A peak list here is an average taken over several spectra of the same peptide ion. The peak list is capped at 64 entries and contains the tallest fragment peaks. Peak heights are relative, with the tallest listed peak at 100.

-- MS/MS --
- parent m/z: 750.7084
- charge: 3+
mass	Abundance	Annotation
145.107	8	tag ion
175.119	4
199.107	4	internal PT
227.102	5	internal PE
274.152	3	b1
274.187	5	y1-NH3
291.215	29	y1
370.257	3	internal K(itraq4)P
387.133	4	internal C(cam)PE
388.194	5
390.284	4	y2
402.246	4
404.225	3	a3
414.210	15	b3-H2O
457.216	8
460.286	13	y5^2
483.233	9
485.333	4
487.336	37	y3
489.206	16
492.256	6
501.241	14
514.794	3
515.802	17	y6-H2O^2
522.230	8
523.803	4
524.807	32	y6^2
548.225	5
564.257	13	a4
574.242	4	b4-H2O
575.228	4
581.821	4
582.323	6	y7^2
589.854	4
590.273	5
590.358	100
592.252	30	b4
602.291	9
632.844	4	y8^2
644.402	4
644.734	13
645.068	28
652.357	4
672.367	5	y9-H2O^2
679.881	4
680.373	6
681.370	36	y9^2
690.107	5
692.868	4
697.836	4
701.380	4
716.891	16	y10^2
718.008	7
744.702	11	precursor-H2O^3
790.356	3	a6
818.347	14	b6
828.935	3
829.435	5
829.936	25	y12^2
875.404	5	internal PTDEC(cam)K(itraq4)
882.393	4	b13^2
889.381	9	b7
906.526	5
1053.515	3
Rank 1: (itraq4)-EGTC(cam)PEAPTDEC(cam)K(itraq4)PVK(itraq4)
Probability correct: 0.99
Mods: an iTRAQ 4-plex tag on the N-terminus, carbamidomethylation on C4, carbamidomethylation on C12, an iTRAQ 4-plex tag on K13 and an iTRAQ 4-plex tag on K16; Chemical formula: C86[13C]9H156N23[15N]3O32S2; Cleavages seen: 11 of 15

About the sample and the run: Derived from Plasmodium falciparum. Peptide fragmentation: HCD.